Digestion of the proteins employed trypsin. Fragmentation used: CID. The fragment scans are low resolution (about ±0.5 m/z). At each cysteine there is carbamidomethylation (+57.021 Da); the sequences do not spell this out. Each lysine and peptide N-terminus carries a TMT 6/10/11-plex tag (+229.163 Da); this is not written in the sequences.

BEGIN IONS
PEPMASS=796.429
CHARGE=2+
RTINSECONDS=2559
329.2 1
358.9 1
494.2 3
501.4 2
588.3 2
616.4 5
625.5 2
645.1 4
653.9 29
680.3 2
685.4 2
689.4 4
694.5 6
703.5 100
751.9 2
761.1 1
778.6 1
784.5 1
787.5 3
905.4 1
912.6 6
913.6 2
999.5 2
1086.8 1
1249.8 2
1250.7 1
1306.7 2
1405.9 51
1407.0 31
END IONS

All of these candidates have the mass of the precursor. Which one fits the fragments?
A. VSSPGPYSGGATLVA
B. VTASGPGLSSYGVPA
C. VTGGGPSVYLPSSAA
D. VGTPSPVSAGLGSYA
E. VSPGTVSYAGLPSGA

The answer is B. Matched b and y ions: 2 for A, 11 for B, 1 for C, 1 for D and 2 for E.

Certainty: confident
Assigned peaks: 588.3: b4, 912.6: b8, 999.5: b9, 1249.8: b11, 1306.7: b12, 653.9: b12^2, 1405.9: b13, 787.5: precursor-18^2, 913.6: b8 isotope, 1250.7: b11 isotope, 1407.0: b13 isotope